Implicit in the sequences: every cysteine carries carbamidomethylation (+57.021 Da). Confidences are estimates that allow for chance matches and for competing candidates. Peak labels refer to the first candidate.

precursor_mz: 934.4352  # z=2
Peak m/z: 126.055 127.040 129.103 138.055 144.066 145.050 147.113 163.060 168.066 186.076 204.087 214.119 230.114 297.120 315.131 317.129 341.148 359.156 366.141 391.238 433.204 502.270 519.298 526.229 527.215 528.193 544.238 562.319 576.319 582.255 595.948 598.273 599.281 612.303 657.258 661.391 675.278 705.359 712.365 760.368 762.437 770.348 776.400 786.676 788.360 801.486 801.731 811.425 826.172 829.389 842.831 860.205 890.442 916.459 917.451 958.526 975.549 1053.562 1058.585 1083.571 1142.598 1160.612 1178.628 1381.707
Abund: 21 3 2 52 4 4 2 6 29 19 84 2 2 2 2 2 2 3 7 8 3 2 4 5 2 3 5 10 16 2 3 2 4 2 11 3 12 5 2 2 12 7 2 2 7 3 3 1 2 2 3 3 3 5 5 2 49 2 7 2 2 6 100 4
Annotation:
| m/z | ion |
|---|---|
| 147.113 | y1 |
| 562.319 | y6 |
| 661.391 | y7 |
| 762.437 | y8 |
| 214.119 | b2 |
| 129.103 | y1-18 |
| 612.303 | b7-17 |
| 712.365 | b8-18 |
| 811.425 | b9-18 |
| 138.055 | HexNAc fragment |
| 144.066 | HexNAc fragment |
| 168.066 | HexNAc-2H2O |
| 186.076 | HexNAc-H2O |
| 204.087 | HexNAc |
| 366.141 | HexHexNAc |
| 528.193 | Hex2HexNAc |
| 975.549 | Y0 |
| 1178.628 | Y1 |
| 1381.707 | Y2 |
Candidate: N[+892.3172]VTVGSATVK
Confidence in the match: high
Chemical formula: C75H130N14O40
Intensity explained: 66%
Backbone bonds with an ion: 4 of 9

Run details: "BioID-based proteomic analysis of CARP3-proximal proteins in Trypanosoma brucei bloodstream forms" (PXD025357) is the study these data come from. The sample was obtained from Trypanosoma brucei. Recorded for this sample: material: cells; time: bloodstream form. Digestion was done with trypsin. Acquired on Q Exactive. The peak lists were processed by MaxQuant, which moves fragments of known charge to their 1+ m/z.